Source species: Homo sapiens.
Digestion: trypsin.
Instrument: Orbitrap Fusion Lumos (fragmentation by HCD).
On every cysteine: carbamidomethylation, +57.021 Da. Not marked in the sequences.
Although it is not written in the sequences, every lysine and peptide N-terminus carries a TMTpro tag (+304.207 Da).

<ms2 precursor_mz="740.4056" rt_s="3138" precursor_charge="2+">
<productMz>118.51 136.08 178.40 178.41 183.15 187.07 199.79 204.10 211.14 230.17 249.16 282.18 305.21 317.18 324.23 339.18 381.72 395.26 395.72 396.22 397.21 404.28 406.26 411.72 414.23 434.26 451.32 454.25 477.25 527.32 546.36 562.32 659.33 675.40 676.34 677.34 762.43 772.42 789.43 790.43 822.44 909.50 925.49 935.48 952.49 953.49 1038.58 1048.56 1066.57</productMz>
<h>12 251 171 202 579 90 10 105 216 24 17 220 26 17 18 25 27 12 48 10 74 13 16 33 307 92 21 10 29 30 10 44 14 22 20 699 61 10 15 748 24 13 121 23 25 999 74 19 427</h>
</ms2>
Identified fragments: 204.10 is y2+ | 317.18 is y3+ | 414.23 is y4+ | 527.32 is y5+ | 434.26 is b1+ | 562.32 is b2+ | 677.34 is b3+ | 790.43 is b4+ | 953.49 is b5+ | 1066.57 is b6+ | 187.07 is y2-NH3+ | 396.22 is y4-H2O+ | 397.21 is y4-NH3+ | 659.33 is b3-H2O+ | 772.42 is b4-H2O+ | 935.48 is b5-H2O+ | 1048.56 is b6-H2O+ | 406.26 is a1+ | 762.43 is a4+ | 925.49 is a5+ | 1038.58 is a6+ | 183.15 is LP-CO internal | 211.14 is LP internal | 282.18 is PIA internal | 324.23 is LPI internal | 395.26 is LPIA internal | 136.08 is imm Y | 305.21 is whole tag
Top candidate: EQDIYLPIAN 99%
Formula: C61[13C]7H107N13[15N]2O21
Bond coverage: 8 of 9
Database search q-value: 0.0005
Measured neutral mass: 1478.797 Da
Specificity: one end was not made by the enzyme